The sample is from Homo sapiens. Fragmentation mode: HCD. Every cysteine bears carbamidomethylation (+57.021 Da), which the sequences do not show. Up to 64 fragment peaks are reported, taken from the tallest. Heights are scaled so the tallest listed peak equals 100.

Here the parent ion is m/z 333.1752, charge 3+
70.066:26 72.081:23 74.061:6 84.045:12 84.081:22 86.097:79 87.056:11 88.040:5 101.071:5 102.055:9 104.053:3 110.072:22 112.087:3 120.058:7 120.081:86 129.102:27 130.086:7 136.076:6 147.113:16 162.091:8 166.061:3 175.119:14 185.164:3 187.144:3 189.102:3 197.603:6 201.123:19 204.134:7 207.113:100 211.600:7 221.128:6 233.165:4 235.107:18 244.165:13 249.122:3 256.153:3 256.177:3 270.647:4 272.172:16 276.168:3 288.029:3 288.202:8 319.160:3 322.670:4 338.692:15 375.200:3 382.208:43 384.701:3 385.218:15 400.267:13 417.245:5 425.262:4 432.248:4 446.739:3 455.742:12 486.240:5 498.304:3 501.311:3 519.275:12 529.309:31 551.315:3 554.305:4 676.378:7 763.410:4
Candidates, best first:
* SFSFEKPR - 0.99
Mods: none
Molecular formula: C46H68N12O13
Calculated monoisotopic mass: 996.5029 Da
Precursor error: +0.9 ppm
Explained intensity: 53%
Bond coverage: 7 of 7
Species: Homo sapiens
Measured neutral mass: 996.504 Da
Stretches of unproven order: none
Peaks accounted for:
70.066 26 imm. P
72.081 23 none
74.061 6 none
84.045 12 imm. E-H2O
84.081 22 imm. K-NH3
86.097 79 none
87.056 11 none
88.040 5 none
101.071 5 none
102.055 9 imm. E
104.053 3 none
110.072 22 none
112.087 3 imm. R-NH3
120.058 7 none
120.081 86 imm. F
129.102 27 none
130.086 7 none
136.076 6 none
147.113 16 none
162.091 8 none
166.061 3 none
175.119 14 y1
185.164 3 none
187.144 3 none
189.102 3 none
197.603 6 none
201.123 19 none
204.134 7 none
207.113 100 a2
211.600 7 none
221.128 6 none
233.165 4 none
235.107 18 b2
244.165 13 none
249.122 3 none
256.153 3 y4-H2O(2+)
256.177 3 none
270.647 4 none
272.172 16 y2
276.168 3 none
288.029 3 none
288.202 8 none
319.160 3 none
322.670 4 none
338.692 15 y5(2+)
375.200 3 none
382.208 43 y6(2+)
384.701 3 none
385.218 15 none
400.267 13 y3
417.245 5 none
425.262 4 none
432.248 4 none
446.739 3 y7-H2O(2+)
455.742 12 y7(2+)
486.240 5 none
498.304 3 none
501.311 3 none
519.275 12 none
529.309 31 y4
551.315 3 none
554.305 4 none
676.378 7 y5
763.410 4 y6